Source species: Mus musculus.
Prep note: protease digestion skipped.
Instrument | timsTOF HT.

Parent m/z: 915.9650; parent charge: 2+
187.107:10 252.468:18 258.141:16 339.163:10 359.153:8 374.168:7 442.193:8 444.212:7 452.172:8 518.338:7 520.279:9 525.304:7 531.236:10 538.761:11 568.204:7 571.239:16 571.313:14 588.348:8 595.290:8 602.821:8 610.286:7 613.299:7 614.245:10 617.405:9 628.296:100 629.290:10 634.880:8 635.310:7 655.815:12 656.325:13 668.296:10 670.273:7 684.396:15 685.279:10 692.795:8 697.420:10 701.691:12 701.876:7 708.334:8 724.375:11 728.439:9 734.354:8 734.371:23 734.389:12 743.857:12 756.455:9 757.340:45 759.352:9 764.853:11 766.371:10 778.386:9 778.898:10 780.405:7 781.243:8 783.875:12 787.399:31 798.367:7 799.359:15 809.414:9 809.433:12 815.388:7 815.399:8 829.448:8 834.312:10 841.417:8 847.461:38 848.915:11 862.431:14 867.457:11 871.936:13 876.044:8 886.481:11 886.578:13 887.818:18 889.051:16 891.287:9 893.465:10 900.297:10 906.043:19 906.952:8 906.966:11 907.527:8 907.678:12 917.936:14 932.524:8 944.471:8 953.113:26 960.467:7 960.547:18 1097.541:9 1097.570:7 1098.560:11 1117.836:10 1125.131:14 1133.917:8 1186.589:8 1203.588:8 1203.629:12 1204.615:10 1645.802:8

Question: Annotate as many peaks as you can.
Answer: 187.107: y2, 258.141: y3, 442.193: internal-PSADA, 444.212: y5, 520.279: b4, 531.236: y6, 610.286: y7-18, 628.296: y7, 635.310: b5, 734.371: b6, 757.340: y8, 778.386: b14-18^2+, 787.399: b14^2+, 829.448: b7-18, 847.461: b7, 862.431: b16-18^2+, 906.952: prec-18^2+, 960.547: b8, 1097.541: y11, 1186.589: b10-17, 1203.629: b10

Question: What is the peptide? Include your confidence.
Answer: YIKDDVILNEPSADAPA 99%

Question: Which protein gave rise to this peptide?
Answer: Integral membrane protein 2B (Itm2b, O89051), residues 93 to 109.

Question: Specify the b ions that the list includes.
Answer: b4, b5, b6, b7, b8, b10 and b14.

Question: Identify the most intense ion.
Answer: The annotation at m/z 628.296 is y7, which stands for the last 7 residues (PSADAPA), charge 1+.

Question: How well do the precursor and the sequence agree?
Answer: Using the theoretical m/z of 915.9596, one obtains an error of +5.9 ppm.